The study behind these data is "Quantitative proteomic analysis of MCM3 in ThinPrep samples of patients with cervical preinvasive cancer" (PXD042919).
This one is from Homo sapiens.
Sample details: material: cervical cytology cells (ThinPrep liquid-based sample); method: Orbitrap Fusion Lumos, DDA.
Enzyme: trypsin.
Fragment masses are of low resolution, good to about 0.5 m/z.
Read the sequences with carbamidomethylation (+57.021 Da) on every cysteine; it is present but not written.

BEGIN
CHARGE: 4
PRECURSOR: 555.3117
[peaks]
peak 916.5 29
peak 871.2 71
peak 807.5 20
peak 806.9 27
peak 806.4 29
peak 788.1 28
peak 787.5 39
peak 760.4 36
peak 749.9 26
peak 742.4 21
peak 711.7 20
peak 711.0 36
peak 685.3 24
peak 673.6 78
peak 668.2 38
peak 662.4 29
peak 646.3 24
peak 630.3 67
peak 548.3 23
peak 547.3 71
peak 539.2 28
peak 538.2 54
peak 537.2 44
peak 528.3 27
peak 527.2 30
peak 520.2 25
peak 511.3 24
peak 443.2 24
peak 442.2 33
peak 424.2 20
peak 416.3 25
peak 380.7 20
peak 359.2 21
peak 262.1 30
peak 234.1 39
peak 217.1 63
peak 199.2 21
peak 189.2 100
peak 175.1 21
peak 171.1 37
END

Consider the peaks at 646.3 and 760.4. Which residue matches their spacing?
The gap is 114.1, which matches asparagine (N), residue mass 114.0.

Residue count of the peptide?
19 residues.

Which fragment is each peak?
- 416.3: y3 +LRK
- 547.3: y4 +M
- 646.3: y5 +V
- 760.4: y6 +N
- 380.7: y6^2
- 916.5: y8 +GV
- 685.3: y12^2
- 806.4: y14^2 +EL
- 538.2: y14^3
- 871.2: y15^2 +E
- 630.3: y16^3 +F
- 668.2: y17^3 +N
- 711.0: y18^3 +E
- 217.1: b2 +SE
- 189.2: a2
- 742.4: y6-18 or y13^2
- 548.3: y4 M+1

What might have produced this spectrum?
SENFEELLKVLGVNVMLRK (0.99)

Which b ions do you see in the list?
b2.

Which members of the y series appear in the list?
y3, y4, y5, y6, y8, y12, y14, y15, y16, y17 and y18.

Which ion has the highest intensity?
Ion a2 is the peak at m/z 189.2: the first 2 residues (SE), charge 1+, minus CO.